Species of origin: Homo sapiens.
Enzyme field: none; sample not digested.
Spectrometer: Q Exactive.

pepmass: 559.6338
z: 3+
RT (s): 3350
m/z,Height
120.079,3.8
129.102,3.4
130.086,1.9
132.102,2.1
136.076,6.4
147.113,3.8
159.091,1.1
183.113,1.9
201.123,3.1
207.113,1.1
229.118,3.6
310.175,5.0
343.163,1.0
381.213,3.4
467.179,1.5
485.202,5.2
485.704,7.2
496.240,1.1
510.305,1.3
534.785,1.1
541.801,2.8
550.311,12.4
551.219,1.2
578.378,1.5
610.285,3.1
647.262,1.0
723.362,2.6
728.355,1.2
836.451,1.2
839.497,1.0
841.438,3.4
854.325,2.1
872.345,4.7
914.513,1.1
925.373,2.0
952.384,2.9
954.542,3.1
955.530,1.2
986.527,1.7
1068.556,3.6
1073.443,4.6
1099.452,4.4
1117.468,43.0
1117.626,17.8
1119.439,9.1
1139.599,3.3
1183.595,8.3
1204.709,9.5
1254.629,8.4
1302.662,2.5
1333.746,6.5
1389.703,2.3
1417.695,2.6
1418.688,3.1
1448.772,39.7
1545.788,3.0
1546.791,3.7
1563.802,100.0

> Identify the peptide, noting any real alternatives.
IDDEVRILINDAYK
Conf.: very strong

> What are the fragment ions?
[(129.102, "y1-H2O"), (130.086, "y1-NH3"), (136.076, "imm(Y)"), (147.113, "y1"), (201.123, "a2"), (229.118, "b2"), (310.175, "y2"), (343.163, "int IND"), (381.213, "y3"), (496.240, "y4"), (610.285, "y5"), (723.362, "y6"), (728.355, "b6"), (836.451, "y7"), (841.438, "b7"), (1204.709, "y10"), (1333.746, "y11"), (1448.772, "y12"), (1545.788, "y13-H2O"), (1546.791, "y13-H2O M+1"), (1563.802, "y13")]

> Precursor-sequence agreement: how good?
Error +0.9 ppm vs. calculated m/z 559.6333.